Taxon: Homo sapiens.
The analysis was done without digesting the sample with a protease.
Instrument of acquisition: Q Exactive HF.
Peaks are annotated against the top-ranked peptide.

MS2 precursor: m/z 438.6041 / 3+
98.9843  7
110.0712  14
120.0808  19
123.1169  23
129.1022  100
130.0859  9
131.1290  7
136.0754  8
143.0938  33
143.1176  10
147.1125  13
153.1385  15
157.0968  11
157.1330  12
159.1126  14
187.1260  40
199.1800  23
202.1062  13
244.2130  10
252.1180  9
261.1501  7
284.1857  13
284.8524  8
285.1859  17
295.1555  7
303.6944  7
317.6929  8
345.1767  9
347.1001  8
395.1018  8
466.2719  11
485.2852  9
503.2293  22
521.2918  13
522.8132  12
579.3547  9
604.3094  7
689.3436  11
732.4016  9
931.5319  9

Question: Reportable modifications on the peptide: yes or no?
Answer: No, there is none to report.

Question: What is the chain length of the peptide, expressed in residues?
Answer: 11 residues in total.

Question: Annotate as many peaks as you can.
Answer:
a2: 129.1022
imm F: 120.0808
y1: 147.1125
y8++: 522.8132
b2: 157.0968
y7++: 466.2719
y7: 931.5319
y1-NH3: 130.0859
y5: 732.4016
y9++: 579.3547
imm Y: 136.0754
y4: 604.3094

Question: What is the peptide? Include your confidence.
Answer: GVIIAKKYFFK
Conf.: firm

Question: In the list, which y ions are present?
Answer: y1, y4, y5, y7, y8 and y9.

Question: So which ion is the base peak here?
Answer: Ion: a2. m/z: 129.1022. Corresponds to the first 2 residues (GV), charge 1+, minus CO.

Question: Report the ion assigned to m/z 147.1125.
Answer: The ion y1 accounts for m/z 147.1125: the last residue (K), charge 1+.

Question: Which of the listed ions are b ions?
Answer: b2.